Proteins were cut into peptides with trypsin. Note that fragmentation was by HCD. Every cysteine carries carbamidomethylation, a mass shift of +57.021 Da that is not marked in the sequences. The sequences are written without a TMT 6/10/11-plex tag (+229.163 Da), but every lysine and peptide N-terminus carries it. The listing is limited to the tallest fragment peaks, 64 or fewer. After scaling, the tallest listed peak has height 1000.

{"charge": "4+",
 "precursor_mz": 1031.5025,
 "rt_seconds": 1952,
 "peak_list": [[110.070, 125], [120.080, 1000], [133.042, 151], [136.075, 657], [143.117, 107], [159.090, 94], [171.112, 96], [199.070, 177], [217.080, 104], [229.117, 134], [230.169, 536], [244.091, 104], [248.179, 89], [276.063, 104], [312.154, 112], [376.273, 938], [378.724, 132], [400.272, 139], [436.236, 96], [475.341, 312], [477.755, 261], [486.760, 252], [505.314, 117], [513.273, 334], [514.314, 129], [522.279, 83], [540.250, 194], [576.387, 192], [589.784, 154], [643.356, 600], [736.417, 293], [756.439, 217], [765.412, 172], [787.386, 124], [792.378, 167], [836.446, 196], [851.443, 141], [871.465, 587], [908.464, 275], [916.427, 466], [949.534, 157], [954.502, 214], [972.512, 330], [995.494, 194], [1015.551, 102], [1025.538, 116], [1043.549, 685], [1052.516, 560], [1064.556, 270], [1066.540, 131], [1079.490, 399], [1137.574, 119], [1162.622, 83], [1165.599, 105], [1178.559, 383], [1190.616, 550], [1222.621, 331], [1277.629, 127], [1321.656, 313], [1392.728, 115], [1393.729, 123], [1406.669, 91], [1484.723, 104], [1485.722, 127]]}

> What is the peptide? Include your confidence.
GLNELDTAFMYCDGQSESILGSLGLGLGSGDCTVK (99%)

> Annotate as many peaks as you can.
* 376.273 = y1
* 475.341 = y2
* 576.387 = y3
* 736.417 = y4
* 851.443 = y5
* 908.464 = y6
* 995.494 = y7
* 1052.516 = y8
* 1165.599 = y9
* 1222.621 = y10
* 1392.728 = y12
* 400.272 = b2
* 514.314 = b3
* 643.356 = b4
* 756.439 = b5
* 871.465 = b6
* 972.512 = b7
* 1043.549 = b8
* 1190.616 = b9
* 1321.656 = b10
* 1484.723 = b11
* 954.502 = b7-H2O
* 1025.538 = b8-H2O
* 1015.551 = a8
* 1162.622 = a9
* 143.117 = int(LG-CO)
* 171.112 = int(LG)
* 199.070 = int(DT-H2O)
* 217.080 = int(DT)
* 229.117 = int(LD)
* 244.091 = int(NE)
* 276.063 = int(CD)
* 120.080 = imm(F)
* 133.042 = imm(C(cam))
* 136.075 = imm(Y)
* 230.169 = whole tag
* 1393.729 = y12 isotope
* 1485.722 = b11 isotope

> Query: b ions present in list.
b2, b3, b4, b5, b6, b7, b8, b9, b10 and b11.

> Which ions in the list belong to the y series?
y1, y2, y3, y4, y5, y6, y7, y8, y9, y10 and y12.

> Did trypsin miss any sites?
It has none.

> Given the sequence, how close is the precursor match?
Computed m/z 1031.5073, giving -4.7 ppm error.